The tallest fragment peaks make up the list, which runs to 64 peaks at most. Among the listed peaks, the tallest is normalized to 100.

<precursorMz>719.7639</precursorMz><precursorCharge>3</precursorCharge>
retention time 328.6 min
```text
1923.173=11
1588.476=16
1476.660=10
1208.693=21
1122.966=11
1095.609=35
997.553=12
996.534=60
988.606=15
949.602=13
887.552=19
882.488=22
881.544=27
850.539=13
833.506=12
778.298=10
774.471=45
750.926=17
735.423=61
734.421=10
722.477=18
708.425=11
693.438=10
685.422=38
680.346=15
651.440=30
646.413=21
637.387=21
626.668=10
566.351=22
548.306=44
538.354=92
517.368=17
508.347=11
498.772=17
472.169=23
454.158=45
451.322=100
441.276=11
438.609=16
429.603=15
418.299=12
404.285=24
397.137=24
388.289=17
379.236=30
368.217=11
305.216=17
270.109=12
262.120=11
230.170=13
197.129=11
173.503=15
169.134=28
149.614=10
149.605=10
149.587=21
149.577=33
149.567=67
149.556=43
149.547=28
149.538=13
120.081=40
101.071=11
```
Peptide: (tmtpro)-LTTDFNVIVQALSK(tmtpro)
ID confidence: almost certain
Modified residues: a TMTpro tag on the N-terminus and a TMTpro tag on K14
Molecular formula: C86[13C]14H167N19[15N]4O28
Theoretical neutral mass: 2156.2702 Da
Error: -0.2 ppm
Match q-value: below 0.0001
Residues whose order the peaks leave open: T2-D4
Ion assignments: 101.071 imm Q, 120.081 imm F, 305.216 whole tag, 418.299 b1, 451.322 y1, 538.354 y2, 651.440 y3, 722.477 y4, 735.423 b4, 833.506 y5-NH3, 850.539 y5, 882.488 b5, 949.602 y6, 996.534 b6, 1095.609 b7, 1208.693 b8

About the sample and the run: Derived from Mus musculus. Proteolysis was carried out with trypsin. MS/MS on Orbitrap Fusion, fragmentation by HCD.